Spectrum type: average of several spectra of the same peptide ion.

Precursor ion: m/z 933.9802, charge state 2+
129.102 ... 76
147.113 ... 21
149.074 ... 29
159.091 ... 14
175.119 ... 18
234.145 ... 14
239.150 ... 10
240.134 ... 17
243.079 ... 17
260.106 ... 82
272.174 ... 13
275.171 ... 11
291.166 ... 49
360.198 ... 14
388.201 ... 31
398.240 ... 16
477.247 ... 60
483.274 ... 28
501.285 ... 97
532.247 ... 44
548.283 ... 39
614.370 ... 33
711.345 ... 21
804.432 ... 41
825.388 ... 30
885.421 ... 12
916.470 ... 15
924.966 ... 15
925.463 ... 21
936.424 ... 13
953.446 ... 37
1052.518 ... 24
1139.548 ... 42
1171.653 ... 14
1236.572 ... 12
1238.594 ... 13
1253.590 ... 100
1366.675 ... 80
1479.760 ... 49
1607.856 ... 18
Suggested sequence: MQKLINSVQNYAWGSK [near certain]
Protein: Mannose-6-phosphate isomerase (manA, P00946) | Location: 1-16 | Protein's organism: Escherichia coli | Stretches of unproven order: M1-Q2
Peak identities:
  147.11 y1
  234.15 y2
  291.17 y3
  477.25 y4
  548.28 y5
  711.35 y6
  825.39 y7
  953.45 y8
  1052.52 y9
  1139.55 y10
  1253.59 y11
  1366.68 y12
  1479.76 y13
  1607.86 y14
  804.43 y14++
  260.11 b2
  388.20 b3
  501.29 b4
  614.37 b5
  129.10 y1-H2O
  936.42 y8-NH3
  1236.57 y11-NH3
  243.08 b2-NH3
  483.27 b4-H2O
  924.97 p-H2O++
  925.46 p-NH3++
  159.09 imm. W

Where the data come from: Species sampled: Escherichia coli. Fragmentation | HCD.